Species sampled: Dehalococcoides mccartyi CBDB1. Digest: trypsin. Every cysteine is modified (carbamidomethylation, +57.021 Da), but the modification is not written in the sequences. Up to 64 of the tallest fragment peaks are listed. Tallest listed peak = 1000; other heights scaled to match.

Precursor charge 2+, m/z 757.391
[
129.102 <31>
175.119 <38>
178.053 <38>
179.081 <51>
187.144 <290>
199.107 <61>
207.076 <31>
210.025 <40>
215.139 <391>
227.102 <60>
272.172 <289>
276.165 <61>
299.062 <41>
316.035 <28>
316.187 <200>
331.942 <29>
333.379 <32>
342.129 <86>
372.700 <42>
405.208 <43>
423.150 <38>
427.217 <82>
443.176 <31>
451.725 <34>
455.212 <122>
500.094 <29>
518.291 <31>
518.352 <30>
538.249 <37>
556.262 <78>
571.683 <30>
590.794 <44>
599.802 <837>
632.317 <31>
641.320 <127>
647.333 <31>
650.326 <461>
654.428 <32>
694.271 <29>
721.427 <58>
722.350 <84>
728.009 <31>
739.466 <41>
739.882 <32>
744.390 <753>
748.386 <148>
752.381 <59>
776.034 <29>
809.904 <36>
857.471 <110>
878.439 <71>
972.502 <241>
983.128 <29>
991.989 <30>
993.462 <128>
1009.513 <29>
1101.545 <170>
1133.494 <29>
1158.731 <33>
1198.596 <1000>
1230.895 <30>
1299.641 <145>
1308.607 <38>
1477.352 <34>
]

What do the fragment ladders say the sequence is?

The 2+ precursor ion, m/z 757.391, has neutral mass 1512.767 Da.

y series, C-terminal end first, starting from the mass of water plus a proton (19.018):
y1 175.119: +156.101 = R
y2 276.165: +101.046 = T
y3 405.208: +129.043 = E
y4 518.291: +113.083 = L/I
y5 647.333: +129.042 = E
y6 744.390: +97.057 = P
y7 857.471: +113.081 = L/I
y8 972.502: +115.031 = D
y9 1101.545: +129.043 = E
y10 1198.596: +97.051 = P
y11 1299.641: +101.045 = T
Delta (MH+ - last y): 214.13 = a gap that could be L/I + T

We read the b series from the N-terminus, starting from a proton (1.007):
b2 215.139: +214.132 = a gap that could be L/I + T
b3 316.187: +101.048 = T

From these steps alone: (214.132 Da)TPEDLPELETR. Leu and Ile weigh the same, so both are written L.

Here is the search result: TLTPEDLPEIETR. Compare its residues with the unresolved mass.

214.132: TL, 214.132 by calculation
Whole peptide: calculated 1512.767 Da, measured 1512.767.

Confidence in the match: 99%
What each peak is: 175.12 -> y1; 187.14 -> a2; 199.11 -> int(TP); 215.14 -> b2; 227.10 -> int(PE); 276.17 -> y2; 316.19 -> b3; 342.13 -> int(PED); 372.70 -> y6++; 405.21 -> y3; 443.18 -> int(TPED); 455.21 -> int(PEDL); 518.29 -> y4; 590.79 -> y10-H2O++; 599.80 -> y10++; 641.32 -> y11-H2O++; 647.33 -> y5; 650.33 -> y11++; 744.39 -> y6; 748.39 -> prec-H2O++; 752.38 -> b7-H2O; 857.47 -> y7; 972.50 -> y8; 1101.55 -> y9; 1198.60 -> y10; 1299.64 -> y11